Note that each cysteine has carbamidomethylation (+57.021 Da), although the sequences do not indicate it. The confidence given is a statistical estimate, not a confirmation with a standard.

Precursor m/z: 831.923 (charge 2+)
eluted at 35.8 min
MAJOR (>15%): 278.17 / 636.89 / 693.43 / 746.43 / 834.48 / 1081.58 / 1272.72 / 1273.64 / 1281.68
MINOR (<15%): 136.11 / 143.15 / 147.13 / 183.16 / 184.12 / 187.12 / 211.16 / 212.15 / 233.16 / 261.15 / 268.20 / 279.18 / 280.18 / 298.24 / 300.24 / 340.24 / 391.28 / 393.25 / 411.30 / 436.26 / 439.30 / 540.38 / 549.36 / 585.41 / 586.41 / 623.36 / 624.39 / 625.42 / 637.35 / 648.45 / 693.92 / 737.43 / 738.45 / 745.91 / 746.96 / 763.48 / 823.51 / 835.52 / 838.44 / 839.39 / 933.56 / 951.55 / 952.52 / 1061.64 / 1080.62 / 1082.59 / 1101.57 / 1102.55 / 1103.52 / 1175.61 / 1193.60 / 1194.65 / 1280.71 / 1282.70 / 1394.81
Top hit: YNIPNQVADVLSSDK (prob. 0.99)
Formula: C72H115N19O26; Theoretical neutral mass: 1661.8261 Da; Matched intensity: 53%; Source protein: Aspartyl/glutamyl-tRNA(Asn/Gln) amidotransferase subunit B (gatB, A9A1C9); Location: 304-318
Explained peaks:
- 147.13: y1
- 436.26: y4
- 549.36: y5
- 648.45: y6
- 763.48: y7
- 834.48: y8
- 933.56: y9
- 1061.64: y10
- 1175.61: y11
- 1272.72: y12
- 636.89: y12^2
- 693.43: y13^2
- 278.17: b2
- 391.28: b3
- 746.43: y7-NH3
- 261.15: b2-NH3
- 585.41: b5-NH3
- 586.41: b5-NH3+i
- 835.52: y8+i
- 1273.64: y12+i

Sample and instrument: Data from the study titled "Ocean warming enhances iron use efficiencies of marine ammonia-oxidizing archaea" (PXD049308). The analysed material came from Nitrosopumilus maritimus SCM1. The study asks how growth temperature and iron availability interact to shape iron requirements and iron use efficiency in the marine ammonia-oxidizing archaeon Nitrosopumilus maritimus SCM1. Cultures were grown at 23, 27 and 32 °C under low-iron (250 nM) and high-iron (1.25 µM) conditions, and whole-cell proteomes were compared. Sample details: strain: SCM1; material: whole cells; medium: trace metal clean medium with 1 mM ammonia. Cleaved with trypsin. Instrument of acquisition: Orbitrap Fusion. Low-resolution MS/MS; allow 0.5 m/z on fragment masses.